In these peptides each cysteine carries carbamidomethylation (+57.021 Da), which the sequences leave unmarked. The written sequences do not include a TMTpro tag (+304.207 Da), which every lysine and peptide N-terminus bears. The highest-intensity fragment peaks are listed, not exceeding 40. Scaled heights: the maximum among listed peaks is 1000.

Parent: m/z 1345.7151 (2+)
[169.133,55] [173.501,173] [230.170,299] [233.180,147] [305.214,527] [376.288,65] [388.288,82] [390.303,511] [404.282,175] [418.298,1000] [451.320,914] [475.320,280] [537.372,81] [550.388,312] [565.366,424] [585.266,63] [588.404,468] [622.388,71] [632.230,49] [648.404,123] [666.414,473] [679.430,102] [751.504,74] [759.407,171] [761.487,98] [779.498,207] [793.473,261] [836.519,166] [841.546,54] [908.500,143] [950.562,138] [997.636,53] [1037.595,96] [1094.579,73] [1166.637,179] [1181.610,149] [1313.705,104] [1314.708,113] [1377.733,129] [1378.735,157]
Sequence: IFTLGNSEFPVSWDNEVK (0.99)
Mods: only the fixed ones | Formula: C112[13C]14H190N24[15N]4O36 | Theoretical neutral mass: 2689.4249 Da | Precursor error: -3.4 ppm | Explained intensity: 76% | Bonds covered: 16 of 17 | Protein match: Actin-histidine N-methyltransferase (Setd3, G3V6U9)
What each peak is:
305.214,cleaved tag
390.303,a1+
418.298,b1+
451.320,y1+
537.372,a2+
550.388,y2+
565.366,b2+
585.266,int PVSWD
648.404,b3-H2O+
666.414,b3+
679.430,y3+
751.504,a4+
761.487,b4-H2O+
779.498,b4+
793.473,y4+
836.519,b5+
908.500,y5+
950.562,b6+
1037.595,b7+
1094.579,y6+
1166.637,b8+
1181.610,y7+
1313.705,b9+
1314.708,b9+ M+1
1377.733,y9+
1378.735,y9+ M+1

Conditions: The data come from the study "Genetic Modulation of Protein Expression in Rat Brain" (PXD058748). The analysed material came from Rattus norvegicus. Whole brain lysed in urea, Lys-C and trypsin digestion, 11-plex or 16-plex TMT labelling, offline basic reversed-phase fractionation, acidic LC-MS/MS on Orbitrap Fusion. Conditions of this sample: material: whole brain. enzyme=trypsin. The peptide ions were fragmented by HCD; the mass spectrometer was Orbitrap Fusion.